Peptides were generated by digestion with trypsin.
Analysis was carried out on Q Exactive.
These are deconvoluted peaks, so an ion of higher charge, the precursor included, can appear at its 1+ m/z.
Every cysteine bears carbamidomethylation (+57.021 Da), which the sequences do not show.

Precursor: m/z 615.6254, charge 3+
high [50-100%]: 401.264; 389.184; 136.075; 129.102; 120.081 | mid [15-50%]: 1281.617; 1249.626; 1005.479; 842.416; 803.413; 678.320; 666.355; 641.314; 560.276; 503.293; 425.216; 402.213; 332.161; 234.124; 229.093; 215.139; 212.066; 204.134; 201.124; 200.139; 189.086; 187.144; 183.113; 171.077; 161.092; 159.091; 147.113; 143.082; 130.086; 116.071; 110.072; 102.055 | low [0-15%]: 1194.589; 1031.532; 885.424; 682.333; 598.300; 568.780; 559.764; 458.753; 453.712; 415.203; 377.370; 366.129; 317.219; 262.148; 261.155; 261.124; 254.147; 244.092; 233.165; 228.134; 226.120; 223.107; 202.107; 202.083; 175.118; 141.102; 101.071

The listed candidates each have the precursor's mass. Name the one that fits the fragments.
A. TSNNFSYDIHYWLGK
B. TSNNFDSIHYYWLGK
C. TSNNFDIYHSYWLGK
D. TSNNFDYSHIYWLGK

A

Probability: 0.99
Assigned peaks:
110.072,imm. H
120.081,imm. F
129.102,y1-H2O
130.086,y1-NH3
136.075,imm. Y
147.113,y1
159.091,imm. W
161.092,a2
171.077,b2-H2O
189.086,b2
202.083,SN internal
204.134,y2
229.093,NN internal
317.219,y3
366.129,SYD internal
402.213,y6++
458.753,y7++
503.293,y4
641.314,y10++
666.355,y5
803.413,y6
1031.532,y8
1194.589,y9
1281.617,y10